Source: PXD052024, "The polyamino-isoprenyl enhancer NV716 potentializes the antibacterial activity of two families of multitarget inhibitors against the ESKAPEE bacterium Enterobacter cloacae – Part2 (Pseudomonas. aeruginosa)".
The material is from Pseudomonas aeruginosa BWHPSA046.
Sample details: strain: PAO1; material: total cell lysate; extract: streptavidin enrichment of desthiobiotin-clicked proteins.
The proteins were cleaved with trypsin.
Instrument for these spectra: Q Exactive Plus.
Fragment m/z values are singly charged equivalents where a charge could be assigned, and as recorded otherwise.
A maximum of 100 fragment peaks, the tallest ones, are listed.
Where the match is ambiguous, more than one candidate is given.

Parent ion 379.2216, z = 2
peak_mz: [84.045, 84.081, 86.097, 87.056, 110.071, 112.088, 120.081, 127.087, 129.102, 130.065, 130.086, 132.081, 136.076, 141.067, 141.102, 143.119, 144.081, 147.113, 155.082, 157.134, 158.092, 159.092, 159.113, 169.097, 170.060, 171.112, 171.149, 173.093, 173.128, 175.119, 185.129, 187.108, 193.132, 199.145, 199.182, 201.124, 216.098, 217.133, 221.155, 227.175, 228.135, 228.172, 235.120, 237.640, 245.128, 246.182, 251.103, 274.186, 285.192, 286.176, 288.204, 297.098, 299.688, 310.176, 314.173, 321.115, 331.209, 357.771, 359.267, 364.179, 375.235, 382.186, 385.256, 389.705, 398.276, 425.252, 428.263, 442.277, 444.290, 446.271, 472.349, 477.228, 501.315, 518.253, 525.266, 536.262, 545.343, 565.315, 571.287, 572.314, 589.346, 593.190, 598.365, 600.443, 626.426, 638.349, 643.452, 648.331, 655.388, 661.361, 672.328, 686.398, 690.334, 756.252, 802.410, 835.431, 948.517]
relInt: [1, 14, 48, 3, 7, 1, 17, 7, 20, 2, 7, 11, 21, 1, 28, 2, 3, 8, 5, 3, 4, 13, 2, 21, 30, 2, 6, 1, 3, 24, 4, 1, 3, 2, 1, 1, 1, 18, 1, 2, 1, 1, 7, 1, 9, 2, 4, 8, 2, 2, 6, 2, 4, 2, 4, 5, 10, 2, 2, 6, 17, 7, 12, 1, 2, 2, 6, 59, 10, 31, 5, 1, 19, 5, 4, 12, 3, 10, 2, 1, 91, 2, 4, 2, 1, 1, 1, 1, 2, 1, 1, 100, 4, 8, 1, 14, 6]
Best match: APFGPLR, almost certain
Mods: none
Elemental formula: C36H56N10O8
Explained intensity: 52%
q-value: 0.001
Annotation: y6+ 686.398, y5+ 589.346, y4+ 442.277, imm L/I 86.097, a2+ 141.102, y1+ 175.119, b2+ 169.097, int. PF-CO 217.133, imm F 120.081, y3+ 385.256, b6-H2O+ 565.315, int. PF 245.128, int. GP-CO 127.087, y2+ 288.204, int. GP 155.082, y1-NH3+ 158.092, y4-NH3+ 425.252, imm R-NH3 112.088, y5-NH3+ 572.314